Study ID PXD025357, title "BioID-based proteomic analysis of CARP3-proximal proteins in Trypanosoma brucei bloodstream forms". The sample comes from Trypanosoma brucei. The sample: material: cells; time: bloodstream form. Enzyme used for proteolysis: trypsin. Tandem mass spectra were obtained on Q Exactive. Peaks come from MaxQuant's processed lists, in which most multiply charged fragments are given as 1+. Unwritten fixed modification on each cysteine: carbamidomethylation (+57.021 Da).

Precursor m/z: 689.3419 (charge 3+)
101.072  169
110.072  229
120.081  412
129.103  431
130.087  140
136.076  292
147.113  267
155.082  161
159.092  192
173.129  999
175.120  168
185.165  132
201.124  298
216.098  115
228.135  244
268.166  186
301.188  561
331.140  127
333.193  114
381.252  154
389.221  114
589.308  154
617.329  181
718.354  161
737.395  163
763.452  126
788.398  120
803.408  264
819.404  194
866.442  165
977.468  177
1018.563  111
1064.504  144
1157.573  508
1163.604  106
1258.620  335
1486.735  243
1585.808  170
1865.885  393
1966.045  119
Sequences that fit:
1. TVDCEGFKLNVWDIGGQK 90%
Mods: only the fixed ones | Chemical formula: C91H140N24O29S | Calculated mass: 2064.9939 Da | Error: +4.8 ppm | Cleavages seen: 5 of 17 | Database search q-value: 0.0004 | Taxon: Trypanosoma brucei
Annotation: 173.129 a2 | 129.103 y1-H2O | 120.081 imm F | 1865.885 y16 | 201.124 b2 | 147.113 y1 | 803.408 y7 | 228.135 IGG internal | 159.092 imm W | 617.329 y6 | 101.072 imm Q | 130.087 y1-NH3 | 333.193 GFK internal | 389.221 y4